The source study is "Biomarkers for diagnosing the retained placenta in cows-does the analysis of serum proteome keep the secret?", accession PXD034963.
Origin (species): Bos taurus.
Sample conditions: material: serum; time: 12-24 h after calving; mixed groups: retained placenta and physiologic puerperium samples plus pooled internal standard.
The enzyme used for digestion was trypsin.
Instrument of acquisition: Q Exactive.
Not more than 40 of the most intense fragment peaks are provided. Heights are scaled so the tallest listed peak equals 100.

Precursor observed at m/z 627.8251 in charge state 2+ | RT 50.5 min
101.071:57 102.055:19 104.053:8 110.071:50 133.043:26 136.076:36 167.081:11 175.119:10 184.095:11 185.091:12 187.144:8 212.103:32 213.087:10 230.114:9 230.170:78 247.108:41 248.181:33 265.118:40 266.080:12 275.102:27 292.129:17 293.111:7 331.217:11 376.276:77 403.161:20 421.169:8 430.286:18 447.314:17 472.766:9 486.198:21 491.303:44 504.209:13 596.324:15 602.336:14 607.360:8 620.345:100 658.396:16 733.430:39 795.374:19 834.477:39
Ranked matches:
#1 EYQTIEDK(tmt) 99%
Chemical formula: C52[13C]4H88N11[15N]O20
Calculated mass: 1253.6342 Da
Precursor mass error: +1.1 ppm
Matched intensity: 66%
Cleavages seen: 6 of 7
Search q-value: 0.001
Residues whose order the peaks leave open: E1-Y2
Fragment annotation:
620.345 y3
230.170 cleaved tag
376.276 y1
101.071 immonium Q
491.303 y2
265.118 a2
733.430 y4
834.477 y5
136.076 immonium Y
212.103 internal-QT-H2O
275.102 b2-H2O
403.161 b3-H2O
102.055 a1
292.129 internal-YQ
602.336 y3-H2O
504.209 b4-H2O
230.114 internal-QT
472.766 y6-H2O++
421.169 b3
293.111 b2